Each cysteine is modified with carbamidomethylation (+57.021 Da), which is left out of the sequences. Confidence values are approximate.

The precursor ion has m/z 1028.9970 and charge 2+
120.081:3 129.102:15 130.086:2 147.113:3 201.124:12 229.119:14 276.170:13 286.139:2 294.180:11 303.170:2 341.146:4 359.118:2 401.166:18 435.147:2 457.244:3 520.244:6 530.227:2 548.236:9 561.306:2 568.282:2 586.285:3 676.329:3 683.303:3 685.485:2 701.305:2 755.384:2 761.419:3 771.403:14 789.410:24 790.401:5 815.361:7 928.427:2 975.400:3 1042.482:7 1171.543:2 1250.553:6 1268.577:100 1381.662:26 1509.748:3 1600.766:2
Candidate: DLGDFKLPENLNDEYFK
Est. probability: 99%
PTMs: none; Formula: C94H137N21O31; Monoisotopic mass: 2055.9789 Da; Precursor mass error: +0.2 ppm; Matched intensity: 93%; Species: Trichoplusia ni
Fragment assignments: imm F at 120.08; y1-H2O at 129.10; y1-NH3 at 130.09; y1 at 147.11; a2 at 201.12; b2 at 229.12; y2-H2O at 276.17; b3 at 286.14; y2 at 294.18; internal-PEN at 341.15; internal-NDE at 359.12; b4 at 401.17; y3 at 457.24; b5-H2O at 530.23; b5 at 548.24; y4-H2O at 568.28; y4 at 586.29; b6 at 676.33; y5-H2O at 683.30; y5 at 701.31; y12^2+ at 755.38; a7 at 761.42; b7-H2O at 771.40; b7 at 789.41; y6 at 815.36; y7 at 928.43; y8 at 1042.48; y9 at 1171.54; y10-H2O at 1250.55; y10 at 1268.58; y11 at 1381.66; y12 at 1509.75; b14 at 1600.77

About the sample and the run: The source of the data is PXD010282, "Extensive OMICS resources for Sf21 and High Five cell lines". The study covers Spodoptera frugiperda and Trichoplusia ni. Conditions of this sample: strain: High Five; material: cells; extract: tryptic peptides, high pH reversed-phase prefractionated; method: MaxQuant Andromeda peak list, HCD FTMS. The digesting enzyme was trypsin. The peak lists were processed by MaxQuant, which moves fragments of known charge to their 1+ m/z.